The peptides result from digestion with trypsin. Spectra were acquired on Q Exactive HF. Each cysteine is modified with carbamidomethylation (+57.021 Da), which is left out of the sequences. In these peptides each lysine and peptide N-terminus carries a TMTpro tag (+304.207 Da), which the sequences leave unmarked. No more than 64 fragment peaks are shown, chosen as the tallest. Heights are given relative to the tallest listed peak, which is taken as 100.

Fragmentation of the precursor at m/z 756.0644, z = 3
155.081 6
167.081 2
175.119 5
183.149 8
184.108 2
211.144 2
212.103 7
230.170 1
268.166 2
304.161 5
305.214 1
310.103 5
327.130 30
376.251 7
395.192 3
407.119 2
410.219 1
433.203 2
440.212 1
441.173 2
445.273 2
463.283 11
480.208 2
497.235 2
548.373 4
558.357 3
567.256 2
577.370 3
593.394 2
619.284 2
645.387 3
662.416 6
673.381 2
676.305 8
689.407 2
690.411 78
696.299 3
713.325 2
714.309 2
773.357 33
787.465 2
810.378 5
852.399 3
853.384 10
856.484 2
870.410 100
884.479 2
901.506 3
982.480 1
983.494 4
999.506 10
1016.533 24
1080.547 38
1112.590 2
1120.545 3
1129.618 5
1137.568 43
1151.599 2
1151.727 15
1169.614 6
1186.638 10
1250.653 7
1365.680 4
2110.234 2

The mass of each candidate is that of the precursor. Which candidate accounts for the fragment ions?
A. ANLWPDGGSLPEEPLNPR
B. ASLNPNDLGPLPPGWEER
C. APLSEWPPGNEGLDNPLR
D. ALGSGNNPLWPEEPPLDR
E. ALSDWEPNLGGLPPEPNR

(B)
Ion matches (b and y): 3 for A, 20 for B, 2 for C, 3 for D and 2 for E.

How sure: very strong
Interpreted peaks: 155.081 (internal GP), 175.119 (y1), 183.149 (internal PL-CO), 184.108 (internal NP-CO), 211.144 (internal PL), 212.103 (internal NP), 268.166 (internal LGP), 304.161 (y2), 305.214 (tag ion), 327.130 (internal PND), 376.251 (b1), 433.203 (y3), 440.212 (internal PNDL), 441.173 (internal NPND), 445.273 (b2-H2O), 463.283 (b2), 497.235 (internal PNDLG), 548.373 (a3), 558.357 (b3-H2O), 567.256 (internal PPGWE), 619.284 (y4), 662.416 (a4), 673.381 (b4-NH3), 676.305 (y5), 690.411 (b4), 696.299 (internal PPGWEE), 773.357 (y6), 787.465 (b5), 852.399 (y7-H2O), 853.384 (y7-NH3), 870.410 (y7), 884.479 (b6-NH3), 901.506 (b6), 983.494 (y8), 999.506 (b7-NH3), 1016.533 (b7), 1080.547 (y9), 1112.590 (b8-NH3), 1120.545 (y10-NH3), 1129.618 (b8), 1137.568 (y10), 1169.614 (b9-NH3), 1186.638 (b9), 1250.653 (y11), 1365.680 (y12)